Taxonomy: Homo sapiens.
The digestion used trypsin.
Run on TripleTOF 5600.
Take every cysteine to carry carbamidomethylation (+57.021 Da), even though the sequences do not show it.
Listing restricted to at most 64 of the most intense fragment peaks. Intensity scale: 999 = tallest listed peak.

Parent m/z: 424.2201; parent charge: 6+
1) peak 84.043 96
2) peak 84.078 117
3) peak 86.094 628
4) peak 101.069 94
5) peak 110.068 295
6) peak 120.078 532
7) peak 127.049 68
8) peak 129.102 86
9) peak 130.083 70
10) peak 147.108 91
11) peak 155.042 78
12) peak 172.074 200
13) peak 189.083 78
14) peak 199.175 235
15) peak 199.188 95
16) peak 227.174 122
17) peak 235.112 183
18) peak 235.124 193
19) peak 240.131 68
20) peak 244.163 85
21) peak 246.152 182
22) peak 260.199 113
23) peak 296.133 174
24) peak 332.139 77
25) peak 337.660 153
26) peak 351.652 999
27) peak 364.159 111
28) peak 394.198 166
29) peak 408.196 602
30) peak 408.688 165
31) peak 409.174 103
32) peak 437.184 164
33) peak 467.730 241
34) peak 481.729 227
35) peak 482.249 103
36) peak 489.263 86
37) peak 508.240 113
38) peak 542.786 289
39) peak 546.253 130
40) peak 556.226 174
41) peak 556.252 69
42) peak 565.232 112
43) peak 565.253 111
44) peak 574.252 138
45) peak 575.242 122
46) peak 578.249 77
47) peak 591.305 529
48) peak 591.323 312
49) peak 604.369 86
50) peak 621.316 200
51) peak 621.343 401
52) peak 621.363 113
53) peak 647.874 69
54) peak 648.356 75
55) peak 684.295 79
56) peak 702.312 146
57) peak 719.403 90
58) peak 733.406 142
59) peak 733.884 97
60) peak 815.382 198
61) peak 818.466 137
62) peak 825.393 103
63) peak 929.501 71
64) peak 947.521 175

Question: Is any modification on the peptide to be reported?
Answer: The answer is no.

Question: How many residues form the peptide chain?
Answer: Peptide length = 22 residues.

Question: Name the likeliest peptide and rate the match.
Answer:
1. HPDSHQLFIGNLPHEVDKSELK: 99%

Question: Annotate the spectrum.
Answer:
m/z 351.65: b6++
m/z 86.09: immonium L/I
m/z 408.20: b7++
m/z 120.08: immonium F
m/z 591.31: y10++
m/z 542.79: y9++
m/z 481.73: b8++
m/z 172.07: int. GN
m/z 815.38: b7
m/z 947.52: y8
m/z 556.23: b5-H2O
m/z 437.18: b4
m/z 818.47: y7
m/z 260.20: y2
m/z 719.40: y6
m/z 129.10: y1-H2O
m/z 604.37: y5
m/z 489.26: y13+++
m/z 684.30: b6-H2O
m/z 332.14: b3-H2O
m/z 929.50: y8-H2O

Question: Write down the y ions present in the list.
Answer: y2, y5, y6, y7, y8, y9, y10 and y13.

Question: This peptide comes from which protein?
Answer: Ras GTPase-activating protein-binding protein 1 (G3BP1, Q13283), residues 336 to 357.

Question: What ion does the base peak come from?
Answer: m/z 351.652 is identified as b6++, representing the first 6 residues (HPDSHQ), charge 2+.